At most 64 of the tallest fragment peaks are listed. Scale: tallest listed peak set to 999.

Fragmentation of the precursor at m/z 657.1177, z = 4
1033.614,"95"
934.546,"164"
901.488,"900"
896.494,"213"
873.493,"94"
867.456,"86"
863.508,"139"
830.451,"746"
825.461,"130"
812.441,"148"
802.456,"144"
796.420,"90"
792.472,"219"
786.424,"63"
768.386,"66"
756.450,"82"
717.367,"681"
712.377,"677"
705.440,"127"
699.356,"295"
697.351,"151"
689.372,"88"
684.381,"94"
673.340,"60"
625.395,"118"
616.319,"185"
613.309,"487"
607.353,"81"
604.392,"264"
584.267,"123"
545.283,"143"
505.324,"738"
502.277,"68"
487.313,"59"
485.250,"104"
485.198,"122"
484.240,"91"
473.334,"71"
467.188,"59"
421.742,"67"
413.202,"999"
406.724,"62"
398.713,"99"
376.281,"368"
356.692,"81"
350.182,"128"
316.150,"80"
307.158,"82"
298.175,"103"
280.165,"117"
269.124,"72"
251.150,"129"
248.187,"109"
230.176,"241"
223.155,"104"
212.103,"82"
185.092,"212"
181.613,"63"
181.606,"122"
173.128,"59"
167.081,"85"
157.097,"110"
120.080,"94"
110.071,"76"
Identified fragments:
376.281,y1
505.324,y2
604.392,y3
705.440,y4
792.472,y5
863.508,y6
934.546,y7
1033.614,y8
251.150,b2
485.250,b4
613.309,b5
307.158,b5^2
712.377,b6
356.692,b6^2
825.461,b7
896.494,b8
487.313,y2-18
223.155,a2
684.381,a6
269.124,int(PNG)
316.150,int(SEV)
485.198,int(PNGSE)
584.267,int(PNGSEV)
110.071,imm(H)
Top hit: HIYAQVIAPNGSEVLVAASTVEK(+229.16) (prob. 99%)
PTMs: a TMT 6/10/11-plex tag on K23
Monoisotopic mass: 2624.4377 Da
Precursor error: +1.5 ppm
Explained intensity: 40%
Bond coverage: 14 of 22
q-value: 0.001
Observed mass: 2624.442 Da

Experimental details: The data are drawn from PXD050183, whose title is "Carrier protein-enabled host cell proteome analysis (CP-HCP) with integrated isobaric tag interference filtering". organism=Escherichia coli. Sample conditions: strain: DH5-alpha; material: cell lysate digest; medium: LB broth. Protein digestion was performed with trypsin. Spectra were recorded on Orbitrap Fusion using HCD fragmentation.